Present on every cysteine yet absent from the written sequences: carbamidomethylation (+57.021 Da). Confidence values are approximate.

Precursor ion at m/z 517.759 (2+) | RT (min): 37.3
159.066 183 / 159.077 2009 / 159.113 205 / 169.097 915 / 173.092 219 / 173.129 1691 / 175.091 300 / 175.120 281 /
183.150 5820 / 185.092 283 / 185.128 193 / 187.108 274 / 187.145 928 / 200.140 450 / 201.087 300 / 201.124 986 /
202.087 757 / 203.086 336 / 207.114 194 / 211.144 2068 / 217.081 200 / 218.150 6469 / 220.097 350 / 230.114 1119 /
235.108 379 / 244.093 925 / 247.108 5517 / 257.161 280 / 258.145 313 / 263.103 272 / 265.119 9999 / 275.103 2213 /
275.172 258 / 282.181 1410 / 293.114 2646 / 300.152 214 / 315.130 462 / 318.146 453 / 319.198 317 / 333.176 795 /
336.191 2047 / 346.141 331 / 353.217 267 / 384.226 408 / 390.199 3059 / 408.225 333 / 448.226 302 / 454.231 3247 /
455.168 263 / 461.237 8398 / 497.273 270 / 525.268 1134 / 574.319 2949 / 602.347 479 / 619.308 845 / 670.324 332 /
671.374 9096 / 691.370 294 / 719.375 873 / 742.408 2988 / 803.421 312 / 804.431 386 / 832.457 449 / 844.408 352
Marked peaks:
218.150  y(2) +AK
333.176  y(3) +D
390.199  y(4) +G
461.237  y(5) +A
574.319  y(6) +I
671.374  y(7) +P
336.191  y(7)(2+)
742.408  y(8) +A
293.114  b(2) +EY
200.140  y(2)-H2O
201.124  y(2)-NH3
275.103  b(2)-H2O
346.141  b(3)-H2O
265.119  a(2)
169.097  AP internal
183.150  PI-CO internal
185.128  IA internal
207.114  YA-CO internal
211.144  PI internal
235.108  YA internal
244.093  AGD internal
282.181  API internal
315.130  AGDA internal
353.217  APIA internal
454.231  PIAGD internal
525.268  PIAGDA internal
Sequence: EYAPIAGDAK
Confidence: confident, 99%
Modified residues: none
Elemental formula: C46H71N11O16
Calculated monoisotopic mass: 1033.5080 Da
Explained intensity: 75%
Cleavages seen: 7 of 9
Residues the ladder does not order: E1-Y2, A9-K10

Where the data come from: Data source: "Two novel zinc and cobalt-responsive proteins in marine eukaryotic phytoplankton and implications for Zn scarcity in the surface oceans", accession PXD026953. Conditions of this sample: organism: Thalassiosira pseudonana; strain: CCMP1335; material: whole cells; treatment: cobalt added (no zinc); time: log phase; medium: EDTA-buffered trace metal seawater medium. Peptides were generated by digestion with trypsin. What were the spectra measured on? Q Exactive.